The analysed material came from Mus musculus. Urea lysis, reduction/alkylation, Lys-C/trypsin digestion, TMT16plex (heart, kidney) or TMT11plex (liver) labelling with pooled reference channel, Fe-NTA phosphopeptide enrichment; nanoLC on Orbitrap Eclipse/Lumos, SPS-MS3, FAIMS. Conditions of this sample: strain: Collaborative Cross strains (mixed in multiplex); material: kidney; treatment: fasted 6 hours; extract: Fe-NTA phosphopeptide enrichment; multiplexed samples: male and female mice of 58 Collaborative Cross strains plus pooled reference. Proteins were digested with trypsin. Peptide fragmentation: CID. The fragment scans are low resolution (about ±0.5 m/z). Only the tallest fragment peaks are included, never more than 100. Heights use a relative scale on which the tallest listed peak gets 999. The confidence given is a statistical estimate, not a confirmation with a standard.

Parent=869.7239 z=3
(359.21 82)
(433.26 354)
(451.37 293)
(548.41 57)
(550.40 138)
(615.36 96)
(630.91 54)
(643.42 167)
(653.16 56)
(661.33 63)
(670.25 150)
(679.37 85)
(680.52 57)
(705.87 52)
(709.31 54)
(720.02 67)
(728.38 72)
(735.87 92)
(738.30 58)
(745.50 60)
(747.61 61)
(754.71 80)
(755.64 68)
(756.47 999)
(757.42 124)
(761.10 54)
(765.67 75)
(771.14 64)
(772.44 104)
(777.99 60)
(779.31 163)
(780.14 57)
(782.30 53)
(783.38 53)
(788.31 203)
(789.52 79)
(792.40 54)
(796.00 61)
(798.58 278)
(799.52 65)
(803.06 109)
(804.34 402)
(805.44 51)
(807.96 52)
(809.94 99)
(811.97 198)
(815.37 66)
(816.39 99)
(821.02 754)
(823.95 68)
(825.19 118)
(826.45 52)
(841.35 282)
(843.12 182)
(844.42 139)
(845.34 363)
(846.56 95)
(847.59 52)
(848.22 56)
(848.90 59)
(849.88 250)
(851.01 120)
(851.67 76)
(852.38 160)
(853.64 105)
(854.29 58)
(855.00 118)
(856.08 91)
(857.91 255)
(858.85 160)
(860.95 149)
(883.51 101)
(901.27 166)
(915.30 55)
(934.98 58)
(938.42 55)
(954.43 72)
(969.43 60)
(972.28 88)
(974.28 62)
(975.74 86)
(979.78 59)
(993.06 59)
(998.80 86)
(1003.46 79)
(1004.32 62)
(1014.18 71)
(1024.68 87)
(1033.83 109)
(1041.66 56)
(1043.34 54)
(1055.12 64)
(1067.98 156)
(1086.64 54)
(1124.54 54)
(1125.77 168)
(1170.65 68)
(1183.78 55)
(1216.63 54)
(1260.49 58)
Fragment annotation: 359.21 y3, 670.25 y6, 844.42 y8, 901.27 y9, 451.37 y9++, 803.06 y16++, 853.64 y17++, 1024.68 y20++, 1067.98 y21++, 1125.77 y22++, 788.31 b7, 1003.46 b9, 1216.63 b12, 804.34 y17-H3PO4++, 975.74 y20-H3PO4++, 1004.32 b9 13C
Match: [Acetyl]-TTLDSNNNTGGVITYIGSSGSS[Phospho]PSR
Certainty: likely
Could also be: [Acetyl]-TTLDSNNNTGGVITYIGSSGS[Phospho]SPSR (long shot)
Localization is not certain.
Protein match: Nuclear receptor subfamily 1 group D member 1 (Nr1d1, Q3UV55)
Residues: 2-26
Protein's organism: Mus musculus